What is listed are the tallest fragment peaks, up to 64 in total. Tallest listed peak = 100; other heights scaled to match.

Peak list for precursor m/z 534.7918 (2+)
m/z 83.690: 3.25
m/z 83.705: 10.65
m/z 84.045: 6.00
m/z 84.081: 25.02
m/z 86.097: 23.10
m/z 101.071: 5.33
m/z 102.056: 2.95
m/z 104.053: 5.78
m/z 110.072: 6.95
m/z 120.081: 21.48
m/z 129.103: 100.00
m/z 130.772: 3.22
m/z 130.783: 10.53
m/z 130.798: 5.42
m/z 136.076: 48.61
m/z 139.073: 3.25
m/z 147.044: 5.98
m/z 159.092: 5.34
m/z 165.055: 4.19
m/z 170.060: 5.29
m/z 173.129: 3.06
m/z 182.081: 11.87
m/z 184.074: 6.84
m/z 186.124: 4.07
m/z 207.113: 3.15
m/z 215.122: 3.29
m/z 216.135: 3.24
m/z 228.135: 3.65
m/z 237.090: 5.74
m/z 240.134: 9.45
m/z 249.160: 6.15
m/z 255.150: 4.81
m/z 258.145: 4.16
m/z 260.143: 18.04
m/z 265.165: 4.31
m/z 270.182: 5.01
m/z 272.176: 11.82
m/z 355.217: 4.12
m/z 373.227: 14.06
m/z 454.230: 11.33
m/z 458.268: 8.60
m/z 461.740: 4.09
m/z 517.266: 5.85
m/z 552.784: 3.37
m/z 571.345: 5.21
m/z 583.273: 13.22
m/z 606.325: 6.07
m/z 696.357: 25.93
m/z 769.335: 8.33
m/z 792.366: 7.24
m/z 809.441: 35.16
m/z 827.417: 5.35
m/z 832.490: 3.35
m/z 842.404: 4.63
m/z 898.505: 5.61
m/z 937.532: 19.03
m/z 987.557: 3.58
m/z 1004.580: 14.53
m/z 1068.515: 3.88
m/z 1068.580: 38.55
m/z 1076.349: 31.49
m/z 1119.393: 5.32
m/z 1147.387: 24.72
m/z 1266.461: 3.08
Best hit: MKIIEKSGY (prob. 0.99)
Formula: C48H81N11O14S
Calculated monoisotopic mass: 1067.5685 Da
Explained intensity: 42%
From protein: AP-1 complex subunit mu-2 (AP1M2, Q9Y6Q5)
Species: Homo sapiens
Assignments:
E-H2O immonium: 84.045
K-NH3 immonium: 84.081
L/I immonium: 86.097
E immonium: 102.056
M immonium: 104.053
Y immonium: 136.076
y1: 182.081
b2: 260.143
b3-H2O: 355.217
b3: 373.227
y4: 454.230
y5: 583.273
y6: 696.357
y7: 809.441
y8: 937.532
precursor: 1068.580

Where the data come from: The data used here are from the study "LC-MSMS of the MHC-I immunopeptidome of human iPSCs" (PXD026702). Taxonomy: Homo sapiens. Conditions of this sample: strain: Fibro-iPSC; material: cells; treatment: interferon gamma; dose: 40 ng/mL; time: 72 hours; extract: MHC class I immunoprecipitation (W6/32). Was there a digestion step? No, the peptides were measured without protease treatment. Source instrument: Q Exactive HF.